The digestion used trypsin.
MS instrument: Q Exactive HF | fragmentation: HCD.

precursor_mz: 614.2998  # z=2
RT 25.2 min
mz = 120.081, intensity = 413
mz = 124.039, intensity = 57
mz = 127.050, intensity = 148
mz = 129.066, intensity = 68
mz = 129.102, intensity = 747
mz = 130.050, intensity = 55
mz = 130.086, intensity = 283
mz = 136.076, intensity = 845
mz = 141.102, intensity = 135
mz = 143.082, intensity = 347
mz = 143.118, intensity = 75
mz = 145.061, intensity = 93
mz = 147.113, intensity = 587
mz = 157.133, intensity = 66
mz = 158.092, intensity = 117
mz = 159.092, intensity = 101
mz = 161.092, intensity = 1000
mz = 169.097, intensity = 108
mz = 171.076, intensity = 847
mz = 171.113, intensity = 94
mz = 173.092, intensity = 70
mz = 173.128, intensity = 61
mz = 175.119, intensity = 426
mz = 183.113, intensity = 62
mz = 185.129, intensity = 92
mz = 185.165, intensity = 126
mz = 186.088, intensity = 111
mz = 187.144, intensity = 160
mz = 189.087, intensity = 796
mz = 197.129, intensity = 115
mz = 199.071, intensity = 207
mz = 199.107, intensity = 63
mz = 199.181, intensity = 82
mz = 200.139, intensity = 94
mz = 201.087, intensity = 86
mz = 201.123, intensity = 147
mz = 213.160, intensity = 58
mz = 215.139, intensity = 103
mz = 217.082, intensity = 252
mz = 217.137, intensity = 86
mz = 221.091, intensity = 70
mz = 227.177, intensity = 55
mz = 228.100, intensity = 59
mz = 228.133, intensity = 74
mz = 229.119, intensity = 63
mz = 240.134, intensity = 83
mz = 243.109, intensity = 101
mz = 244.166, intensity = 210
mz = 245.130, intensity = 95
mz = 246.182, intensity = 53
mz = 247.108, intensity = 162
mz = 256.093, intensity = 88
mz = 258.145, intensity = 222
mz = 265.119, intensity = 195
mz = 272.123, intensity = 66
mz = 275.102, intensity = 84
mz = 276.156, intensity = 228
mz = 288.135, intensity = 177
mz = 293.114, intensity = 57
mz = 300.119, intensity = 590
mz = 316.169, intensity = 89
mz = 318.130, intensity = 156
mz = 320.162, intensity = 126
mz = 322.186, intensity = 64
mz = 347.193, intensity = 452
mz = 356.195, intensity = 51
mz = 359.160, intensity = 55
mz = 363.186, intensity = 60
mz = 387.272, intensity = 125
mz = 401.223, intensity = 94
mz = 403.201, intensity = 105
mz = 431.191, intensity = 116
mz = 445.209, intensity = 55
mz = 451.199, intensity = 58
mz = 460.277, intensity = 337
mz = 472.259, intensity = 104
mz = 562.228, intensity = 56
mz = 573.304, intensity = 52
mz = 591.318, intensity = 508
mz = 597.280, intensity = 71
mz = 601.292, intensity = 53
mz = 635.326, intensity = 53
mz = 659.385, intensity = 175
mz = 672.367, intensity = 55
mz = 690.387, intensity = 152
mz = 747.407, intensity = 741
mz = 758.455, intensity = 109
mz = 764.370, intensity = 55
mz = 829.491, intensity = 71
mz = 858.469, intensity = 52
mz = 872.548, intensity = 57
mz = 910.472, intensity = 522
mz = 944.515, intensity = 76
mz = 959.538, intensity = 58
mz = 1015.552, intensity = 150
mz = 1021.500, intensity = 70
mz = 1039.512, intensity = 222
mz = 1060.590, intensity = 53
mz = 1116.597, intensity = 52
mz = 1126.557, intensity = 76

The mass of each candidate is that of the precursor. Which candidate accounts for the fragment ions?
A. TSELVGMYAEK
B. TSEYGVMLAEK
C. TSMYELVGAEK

Result: B, TSEYGVMLAEK. b and y ions matched to peaks: 8 for A, 12 for B and 6 for C.

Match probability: 99%
Peak identities: 161.092 (a2), 171.076 (b2-18), 136.076 (imm(Y)), 189.087 (b2), 129.102 (y1-18), 747.407 (y7), 300.119 (b3-18), 147.113 (y1), 910.472 (y8), 591.318 (y5), 347.193 (y3), 460.277 (y4), 130.086 (y1-17), 217.082 (internal-SE), 276.156 (y2), 258.145 (y2-18), 1039.512 (y9), 199.071 (internal-SE-18), 265.119 (internal-EY-28), 288.135 (internal-GVM), 318.130 (b3), 690.387 (y6), 320.162 (internal-YGV), 245.130 (internal-ML), 401.223 (internal-GVML), 185.129 (internal-LA), 316.169 (internal-MLA), 201.087 (internal-AE), 217.137 (internal-ML-28), 275.102 (internal-EY-18), 1126.557 (y10), 173.092 (internal-AE-28), 1021.500 (y9-18), 221.091 (internal-YG), 157.133 (internal-LA-28), 451.199 (internal-YGVM), 293.114 (internal-EY), 445.209 (internal-MLAE), 573.304 (y5-18)